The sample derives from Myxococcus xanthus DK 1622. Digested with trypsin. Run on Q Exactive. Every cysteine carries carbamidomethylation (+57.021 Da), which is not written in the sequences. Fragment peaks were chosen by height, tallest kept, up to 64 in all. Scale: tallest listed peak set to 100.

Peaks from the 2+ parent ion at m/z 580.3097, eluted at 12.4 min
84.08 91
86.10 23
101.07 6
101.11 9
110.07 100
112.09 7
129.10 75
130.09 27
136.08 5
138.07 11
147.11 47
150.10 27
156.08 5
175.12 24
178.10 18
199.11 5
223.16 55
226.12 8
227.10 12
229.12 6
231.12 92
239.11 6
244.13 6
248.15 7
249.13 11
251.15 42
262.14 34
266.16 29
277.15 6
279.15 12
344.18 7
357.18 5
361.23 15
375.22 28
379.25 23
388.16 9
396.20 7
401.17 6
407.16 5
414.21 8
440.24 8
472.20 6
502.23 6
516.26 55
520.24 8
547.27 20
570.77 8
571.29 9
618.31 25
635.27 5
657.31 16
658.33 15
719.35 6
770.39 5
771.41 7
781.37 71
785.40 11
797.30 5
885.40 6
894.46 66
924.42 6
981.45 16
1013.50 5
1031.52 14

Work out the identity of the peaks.
mz,ion
84.08,imm K-NH3
86.10,imm L/I
101.11,a1
110.07,imm H
129.10,y1-H2O
130.09,y1-NH3
136.08,imm Y
147.11,y1
223.16,internal HI-CO
229.12,internal DL
244.13,y2-H2O
248.15,b2-H2O
249.13,b2-NH3
251.15,internal HI
262.14,y2
266.16,b2
277.15,internal IY
357.18,internal AGDL
361.23,b3-H2O
375.22,y3
379.25,b3
401.17,internal GDLD
407.16,internal YAGD
414.21,internal HIY
516.26,y9++
547.27,y5
618.31,y6
781.37,y7
785.40,b7
894.46,y8
1013.50,b9
1031.52,y9

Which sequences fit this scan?
KHIYAGDLDK - confident